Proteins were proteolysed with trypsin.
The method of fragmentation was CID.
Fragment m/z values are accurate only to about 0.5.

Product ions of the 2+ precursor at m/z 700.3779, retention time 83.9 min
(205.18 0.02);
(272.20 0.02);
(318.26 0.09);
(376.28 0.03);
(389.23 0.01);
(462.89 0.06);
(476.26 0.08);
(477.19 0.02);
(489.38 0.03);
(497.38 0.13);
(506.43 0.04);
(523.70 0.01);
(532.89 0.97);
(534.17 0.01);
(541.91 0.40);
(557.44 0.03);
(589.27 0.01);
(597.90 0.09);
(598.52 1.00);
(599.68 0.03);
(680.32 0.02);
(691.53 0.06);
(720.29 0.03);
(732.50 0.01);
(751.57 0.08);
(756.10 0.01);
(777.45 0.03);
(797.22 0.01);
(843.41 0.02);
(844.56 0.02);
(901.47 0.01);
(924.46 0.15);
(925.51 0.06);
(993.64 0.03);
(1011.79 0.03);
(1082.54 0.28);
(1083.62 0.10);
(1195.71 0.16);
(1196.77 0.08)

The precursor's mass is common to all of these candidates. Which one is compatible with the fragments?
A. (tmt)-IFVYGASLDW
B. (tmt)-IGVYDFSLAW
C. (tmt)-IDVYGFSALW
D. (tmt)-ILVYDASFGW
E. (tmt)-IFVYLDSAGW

Choose C, (tmt)-IDVYGFSALW.

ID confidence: 0.99
Fragment assignments:
b(8)+ 1082.54
b(9)+ 1195.71
b(6)+ 924.46
b(8)+ isotope 1083.62
y(2)+ 318.26
y(4)+ 476.26
b(9)+ isotope 1196.77
b(6)+ isotope 925.51
p-H2O++ 691.53
b(5)+ 777.45
b(7)+ 1011.79
b(3)+ 557.44
b(7)-H2O+ 993.64
b(4)+ 720.29
y(7)+ 843.41
y(1)+ 205.18
y(4)+ isotope 477.19
y(3)+ 389.23